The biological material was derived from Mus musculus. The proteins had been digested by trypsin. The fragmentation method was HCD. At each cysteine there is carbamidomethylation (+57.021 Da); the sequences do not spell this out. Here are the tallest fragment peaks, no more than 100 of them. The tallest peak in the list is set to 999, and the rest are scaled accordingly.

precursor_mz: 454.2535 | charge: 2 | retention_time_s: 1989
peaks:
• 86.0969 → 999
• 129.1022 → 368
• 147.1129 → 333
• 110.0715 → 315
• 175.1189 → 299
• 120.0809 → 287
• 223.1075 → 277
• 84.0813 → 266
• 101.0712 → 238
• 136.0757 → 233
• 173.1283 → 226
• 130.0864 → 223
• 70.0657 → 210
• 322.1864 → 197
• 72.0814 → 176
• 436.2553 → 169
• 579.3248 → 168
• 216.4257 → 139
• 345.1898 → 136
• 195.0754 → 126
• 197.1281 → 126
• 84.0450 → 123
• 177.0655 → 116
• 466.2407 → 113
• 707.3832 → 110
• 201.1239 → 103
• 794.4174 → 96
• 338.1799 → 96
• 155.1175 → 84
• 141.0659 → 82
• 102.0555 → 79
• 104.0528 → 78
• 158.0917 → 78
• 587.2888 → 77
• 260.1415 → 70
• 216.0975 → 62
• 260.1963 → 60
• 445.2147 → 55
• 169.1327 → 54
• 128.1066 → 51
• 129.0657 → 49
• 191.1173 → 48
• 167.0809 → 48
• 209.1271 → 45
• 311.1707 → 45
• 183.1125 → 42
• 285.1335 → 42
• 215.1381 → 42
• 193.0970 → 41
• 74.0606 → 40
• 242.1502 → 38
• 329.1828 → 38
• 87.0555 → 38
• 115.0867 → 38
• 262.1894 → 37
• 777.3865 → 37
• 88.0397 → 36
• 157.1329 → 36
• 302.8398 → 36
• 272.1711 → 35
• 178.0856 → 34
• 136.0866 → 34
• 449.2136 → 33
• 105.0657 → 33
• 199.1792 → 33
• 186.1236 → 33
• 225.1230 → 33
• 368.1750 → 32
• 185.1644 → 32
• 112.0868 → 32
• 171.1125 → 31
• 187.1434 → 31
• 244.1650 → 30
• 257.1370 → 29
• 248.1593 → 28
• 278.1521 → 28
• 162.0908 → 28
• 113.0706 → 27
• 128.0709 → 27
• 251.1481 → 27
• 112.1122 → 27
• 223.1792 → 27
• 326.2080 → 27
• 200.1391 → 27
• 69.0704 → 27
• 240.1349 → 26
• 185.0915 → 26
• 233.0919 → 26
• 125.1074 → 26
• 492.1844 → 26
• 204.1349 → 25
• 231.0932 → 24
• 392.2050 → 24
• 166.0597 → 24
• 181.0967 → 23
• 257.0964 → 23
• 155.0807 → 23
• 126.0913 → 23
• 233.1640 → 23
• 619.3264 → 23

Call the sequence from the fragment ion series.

The uncharged mass of the precursor at m/z 454.2535 (2+) is 906.492 Da.

y ions: C-terminus first, starting mass water plus a proton (19.018):
y1 175.1189: +156.1011 = R
y2 338.1799: +163.0610 = Y
y3 466.2407: +128.0608 = Q
y4 579.3248: +113.0841 = L/I
y5 707.3832: +128.0584 = Q
y6 794.4174: +87.0342 = S
Gap between the last y ion and the whole peptide (MH+): 113.08 = L/I

With a proton (1.007) as the starting point, the b ladder from the N-terminus reads:
b2 201.1239: +200.1166 = a gap, perhaps L/I + S, or T + V
b3 329.1828: +128.0589 = Q

The matched sequence, LSQLQYR, has a theoretical mass of 906.492 Da. These steps cannot tell L from I.

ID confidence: very strong, 99%
Labelled peaks: 84.0450 is Q-NH3 immonium, 86.0969 is L/I immonium, 101.0712 is Q immonium, 112.0868 is R-NH3 immonium, 136.0757 is Y immonium, 158.0917 is y1-NH3+, 173.1283 is a2+, 175.1189 is y1+, 183.1125 is b2-H2O+, 201.1239 is b2+, 311.1707 is b3-H2O+, 329.1828 is b3+, 338.1799 is y2+, 449.2136 is y3-NH3+, 466.2407 is y3+, 579.3248 is y4+, 707.3832 is y5+, 777.3865 is y6-NH3+, 794.4174 is y6+